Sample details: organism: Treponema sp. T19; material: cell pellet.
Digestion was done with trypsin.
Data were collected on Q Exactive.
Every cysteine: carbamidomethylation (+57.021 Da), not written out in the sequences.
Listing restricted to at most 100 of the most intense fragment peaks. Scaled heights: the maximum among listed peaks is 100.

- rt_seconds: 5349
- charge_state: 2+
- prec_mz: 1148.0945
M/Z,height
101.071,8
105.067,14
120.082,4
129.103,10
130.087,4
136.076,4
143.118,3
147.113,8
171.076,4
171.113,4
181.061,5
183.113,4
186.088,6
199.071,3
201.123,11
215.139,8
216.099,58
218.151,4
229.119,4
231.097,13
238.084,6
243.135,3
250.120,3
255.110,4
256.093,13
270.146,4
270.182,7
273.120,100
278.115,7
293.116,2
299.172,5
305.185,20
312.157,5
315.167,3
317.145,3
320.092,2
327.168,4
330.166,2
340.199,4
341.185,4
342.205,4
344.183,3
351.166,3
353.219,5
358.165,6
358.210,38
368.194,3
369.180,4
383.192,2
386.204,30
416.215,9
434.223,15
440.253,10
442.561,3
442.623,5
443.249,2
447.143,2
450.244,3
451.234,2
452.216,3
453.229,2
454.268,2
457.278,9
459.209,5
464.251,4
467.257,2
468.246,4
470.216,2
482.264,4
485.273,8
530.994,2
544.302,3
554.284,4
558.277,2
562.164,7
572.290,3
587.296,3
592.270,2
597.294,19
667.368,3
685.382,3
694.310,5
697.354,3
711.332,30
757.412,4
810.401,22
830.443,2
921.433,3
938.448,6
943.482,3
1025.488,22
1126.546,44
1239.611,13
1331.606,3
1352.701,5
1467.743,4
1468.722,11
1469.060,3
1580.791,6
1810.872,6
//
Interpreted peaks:
147.113  y1 +K
218.151  y2 +A
305.185  y3 +S
434.223  y4 +E
597.294  y5 +Y
711.332  y6 +N
810.401  y7 +V
938.448  y8 +Q
1025.488  y9 +S
1126.546  y10 +T
1239.611  y11 +L
1352.701  y12 +L
1467.743  y13 +D
1580.791  y14 +L
1810.872  y16 +TE
216.099  b2 +SQ
273.120  b3 +G
386.204  b4 +L
485.273  b5 +V
943.482  b9
129.103  y1-H2O
130.087  y1-NH3
201.123  y2-NH3
416.215  y4-H2O
694.310  y6-NH3
921.433  y8-NH3
199.071  b2-NH3
255.110  b3-H2O
256.093  b3-NH3
368.194  b4-H2O
369.180  b4-NH3
467.257  b5-H2O
468.246  b5-NH3
697.354  b7-H2O
358.210  a4
457.278  a5
143.118  internal-GL-CO
171.113  internal-GL
186.088  internal-QG
215.139  internal-LT
229.119  internal-LD
231.097  internal-TE
243.135  internal-EL
250.120  internal-NY-CO
270.182  internal-GLV
278.115  internal-NY
293.116  internal-YE
299.172  internal-QGL
312.157  internal-VTE-H2O
315.167  internal-SQV
317.145  internal-TSQ
330.166  internal-VTE
342.205  internal-LDL
344.183  internal-TEL
358.165  internal-ELD
443.249  internal-LVTE
459.209  internal-TELD
101.071  imm. Q
136.076  imm. Y
Best hit: SQGLVTELDLLTSQVNYESAK - near certain
PTMs: none
Mass error: +4.5 ppm
Intensity explained: 80%
Backbone bonds with an ion: 18 of 20
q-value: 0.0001